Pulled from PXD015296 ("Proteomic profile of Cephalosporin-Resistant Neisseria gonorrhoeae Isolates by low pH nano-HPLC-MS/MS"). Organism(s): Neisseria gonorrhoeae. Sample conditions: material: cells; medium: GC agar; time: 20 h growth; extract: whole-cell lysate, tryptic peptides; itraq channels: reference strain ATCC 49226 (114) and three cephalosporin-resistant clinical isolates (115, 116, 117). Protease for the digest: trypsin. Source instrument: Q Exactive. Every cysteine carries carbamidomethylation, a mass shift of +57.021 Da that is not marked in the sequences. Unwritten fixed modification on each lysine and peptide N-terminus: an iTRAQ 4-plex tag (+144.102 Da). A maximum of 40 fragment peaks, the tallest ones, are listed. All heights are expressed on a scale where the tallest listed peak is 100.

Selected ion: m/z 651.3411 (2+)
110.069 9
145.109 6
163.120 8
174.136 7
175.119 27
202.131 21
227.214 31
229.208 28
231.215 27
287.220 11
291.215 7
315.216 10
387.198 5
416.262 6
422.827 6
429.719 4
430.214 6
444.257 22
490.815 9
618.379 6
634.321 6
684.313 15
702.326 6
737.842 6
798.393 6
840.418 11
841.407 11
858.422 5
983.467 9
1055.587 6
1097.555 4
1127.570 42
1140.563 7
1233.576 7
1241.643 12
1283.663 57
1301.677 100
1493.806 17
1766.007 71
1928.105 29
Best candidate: GIEPSMRPDR
Posterior probability: 0.95
Modifications: only the fixed ones | Calculated mass: 1300.6680 Da | Share of listed intensity explained: 45% | Cleavages seen: 5 of 9 | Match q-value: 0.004
Fragment annotation: 175.119 is y1; 387.198 is y3; 858.422 is y7; 429.719 is y7^2+; 202.131 is b1; 315.216 is b2; 444.257 is b3; 1127.570 is b9; 840.418 is y7-H2O; 841.407 is y7-NH3; 174.136 is a1; 287.220 is a2; 416.262 is a3; 1301.677 is p; 684.313 is int PSMRPD; 145.109 is whole tag